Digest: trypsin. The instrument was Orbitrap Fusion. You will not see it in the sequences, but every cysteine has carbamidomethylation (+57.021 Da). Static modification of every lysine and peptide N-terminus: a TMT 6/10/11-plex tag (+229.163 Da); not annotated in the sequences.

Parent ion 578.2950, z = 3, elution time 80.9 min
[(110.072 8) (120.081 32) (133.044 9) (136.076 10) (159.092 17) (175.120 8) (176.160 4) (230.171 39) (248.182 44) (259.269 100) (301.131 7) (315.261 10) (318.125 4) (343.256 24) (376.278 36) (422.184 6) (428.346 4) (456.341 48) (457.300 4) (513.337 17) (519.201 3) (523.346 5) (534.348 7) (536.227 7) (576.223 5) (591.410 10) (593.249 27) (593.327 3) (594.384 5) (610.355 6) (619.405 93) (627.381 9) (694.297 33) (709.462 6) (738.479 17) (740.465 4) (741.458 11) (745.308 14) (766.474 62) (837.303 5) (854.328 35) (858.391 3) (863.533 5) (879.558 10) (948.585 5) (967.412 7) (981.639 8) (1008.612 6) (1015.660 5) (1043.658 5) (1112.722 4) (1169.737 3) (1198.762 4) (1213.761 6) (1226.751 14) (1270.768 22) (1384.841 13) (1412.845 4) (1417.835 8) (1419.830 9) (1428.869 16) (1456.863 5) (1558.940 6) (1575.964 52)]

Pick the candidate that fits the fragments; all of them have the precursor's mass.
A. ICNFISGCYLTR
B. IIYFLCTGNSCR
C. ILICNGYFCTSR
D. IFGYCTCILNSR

IIYFLCTGNSCR, choice B. The b and y ion matches total 2 for A, 12 for B, 3 for C and 2 for D.

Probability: 0.99
Labelled peaks:
120.081  immonium F
133.044  immonium C(cam)
136.076  immonium Y
175.120  y1
230.171  whole tag
315.261  a1
318.125  y2-NH3
343.256  b1
422.184  y3
428.346  a2
456.341  b2
519.201  y4-NH3
536.227  y4
576.223  y5-NH3
591.410  a3
593.249  y5
619.405  b3
694.297  y6
738.479  a4
766.474  b4
837.303  y7-NH3
854.328  y7
879.558  b5
967.412  y8